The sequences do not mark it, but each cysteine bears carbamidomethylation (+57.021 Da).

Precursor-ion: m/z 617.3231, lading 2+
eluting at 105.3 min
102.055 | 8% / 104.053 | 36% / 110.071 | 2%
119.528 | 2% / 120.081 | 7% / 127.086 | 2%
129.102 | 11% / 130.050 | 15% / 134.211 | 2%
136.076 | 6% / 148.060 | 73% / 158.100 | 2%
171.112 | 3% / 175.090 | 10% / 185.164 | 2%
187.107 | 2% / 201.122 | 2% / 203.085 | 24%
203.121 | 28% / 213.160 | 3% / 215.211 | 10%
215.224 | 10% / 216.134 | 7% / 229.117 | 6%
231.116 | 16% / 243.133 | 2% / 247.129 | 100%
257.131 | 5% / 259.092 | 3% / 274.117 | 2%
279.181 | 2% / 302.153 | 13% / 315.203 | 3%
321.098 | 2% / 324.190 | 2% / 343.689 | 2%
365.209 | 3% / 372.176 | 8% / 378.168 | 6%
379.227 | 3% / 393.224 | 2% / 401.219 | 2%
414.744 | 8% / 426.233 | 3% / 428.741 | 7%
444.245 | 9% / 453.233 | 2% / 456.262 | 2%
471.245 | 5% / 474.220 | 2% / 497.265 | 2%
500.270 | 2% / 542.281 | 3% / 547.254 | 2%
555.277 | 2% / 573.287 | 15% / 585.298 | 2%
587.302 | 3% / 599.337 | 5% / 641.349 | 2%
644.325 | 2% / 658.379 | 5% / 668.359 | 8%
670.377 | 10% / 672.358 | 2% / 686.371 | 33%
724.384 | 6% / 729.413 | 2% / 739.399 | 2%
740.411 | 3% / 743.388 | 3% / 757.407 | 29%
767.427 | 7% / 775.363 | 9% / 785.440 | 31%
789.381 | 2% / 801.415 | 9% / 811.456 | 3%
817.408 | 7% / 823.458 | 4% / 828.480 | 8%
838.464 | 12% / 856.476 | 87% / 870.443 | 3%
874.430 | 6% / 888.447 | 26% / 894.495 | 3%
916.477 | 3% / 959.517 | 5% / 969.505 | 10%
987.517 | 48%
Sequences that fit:
1) VSKEELVAMVE (prob. 0.99)
Monoisotopic mass: 1232.6322 Da
Matched intensity: 73%
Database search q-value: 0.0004
Measured neutral mass: 1232.632 Da
Order not shown by the fragments: V1-S2
Fragment ions: imm E 102.055 | imm M 104.053 | y1-H2O 130.050 | y1 148.060 | internal VA 171.112 | internal AM-CO 175.090 | internal LV-CO 185.164 | b2 187.107 | internal AM 203.085 | internal MV-CO 203.121 | internal LV 213.160 | internal SK 216.134 | y2-H2O 229.117 | internal MV 231.116 | internal EL 243.133 | y2 247.129 | internal EE 259.092 | internal VAM 302.153 | b3 315.203 | b6^2 343.689 | internal EEL 372.176 | y3 378.168 | b7^2 393.224 | internal VAMV 401.219 | b4-H2O 426.233 | b8^2 428.741 | b4 444.245 | internal EELV 471.245 | internal SKEE 474.220 | internal KEEL 500.270 | b5-H2O 555.277 | b5 573.287 | a6 658.379 | b6-H2O 668.359 | b6 686.371 | b7-H2O 767.427 | b7 785.440 | a8 828.480 | b8-H2O 838.464 | b8 856.476 | a9 959.517 | b9-H2O 969.505 | b9 987.517

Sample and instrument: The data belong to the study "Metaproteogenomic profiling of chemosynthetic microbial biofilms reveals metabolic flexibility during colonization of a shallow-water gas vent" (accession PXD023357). Sample details: organism: microbial mat metagenome (Epsilon- and Gammaproteobacteria); material: filamentous microbial biofilm; setting: shallow-water marine gas vent, about 3 m depth; extract: total protein, Laemmli buffer and urea, in-gel trypsin digest; method: label-free nanoLC-MS/MS, C18, Q Exactive HF, data-dependent acquisition. For digestion, trypsin was used.